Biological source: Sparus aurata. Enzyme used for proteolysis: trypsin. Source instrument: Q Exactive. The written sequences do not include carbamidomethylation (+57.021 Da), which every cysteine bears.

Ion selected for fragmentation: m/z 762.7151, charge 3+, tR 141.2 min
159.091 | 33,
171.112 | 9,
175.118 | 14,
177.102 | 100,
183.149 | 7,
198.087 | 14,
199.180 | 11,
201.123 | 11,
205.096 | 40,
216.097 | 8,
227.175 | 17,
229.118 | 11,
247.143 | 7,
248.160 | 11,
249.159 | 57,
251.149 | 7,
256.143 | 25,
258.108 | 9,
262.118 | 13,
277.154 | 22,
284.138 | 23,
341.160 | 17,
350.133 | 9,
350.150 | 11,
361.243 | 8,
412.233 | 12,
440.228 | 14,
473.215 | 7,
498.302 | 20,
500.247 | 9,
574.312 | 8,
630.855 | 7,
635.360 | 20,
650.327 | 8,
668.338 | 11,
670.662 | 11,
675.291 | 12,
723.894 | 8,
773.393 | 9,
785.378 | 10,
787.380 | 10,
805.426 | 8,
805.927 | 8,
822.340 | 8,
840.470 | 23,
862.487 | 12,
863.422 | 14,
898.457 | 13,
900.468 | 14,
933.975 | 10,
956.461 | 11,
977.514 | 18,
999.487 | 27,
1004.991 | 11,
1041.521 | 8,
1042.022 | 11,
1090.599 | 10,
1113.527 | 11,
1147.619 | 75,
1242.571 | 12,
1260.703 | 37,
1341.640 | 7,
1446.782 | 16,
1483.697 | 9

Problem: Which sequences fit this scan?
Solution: GFGSAAGEYWLGLDNIHHLTK (secure)

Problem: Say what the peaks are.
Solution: y2 248.160 | y3 361.243 | y4 498.302 | y5 635.360 | y7 862.487 | y8 977.514 | y9 1090.599 | y10 1147.619 | y10²⁺ 574.312 | y11 1260.703 | y11²⁺ 630.855 | y12 1446.782 | y12²⁺ 723.894 | y13²⁺ 805.426 | y15²⁺ 898.457 | y16²⁺ 933.975 | y19²⁺ 1041.521 | b2 205.096 | b3 262.118 | b6-H2O 473.215 | b9-H2O 822.340 | a2 177.102 | int. LG 171.112 | int. GSA-H2O 198.087 | int. LD-CO 201.123 | int. GSA 216.097 | int. LD 229.118 | int. IH 251.149 | int. AGE 258.108 | int. GEY 350.133 | int. YW 350.150 | immonium W 159.091 | y13²⁺ 13C 805.927 | y19²⁺ 13C 1042.022

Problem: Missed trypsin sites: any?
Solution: No site was missed.

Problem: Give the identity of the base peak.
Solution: Assignment for m/z 177.102: a2, i.e. the first 2 residues (GF), charge 1+, minus CO.

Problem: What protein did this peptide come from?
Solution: Microfibril-associated glycoprotein 4-like (LOC115579797, A0A671UI57), residues 90 to 110; number of other genes with the same peptide: 7.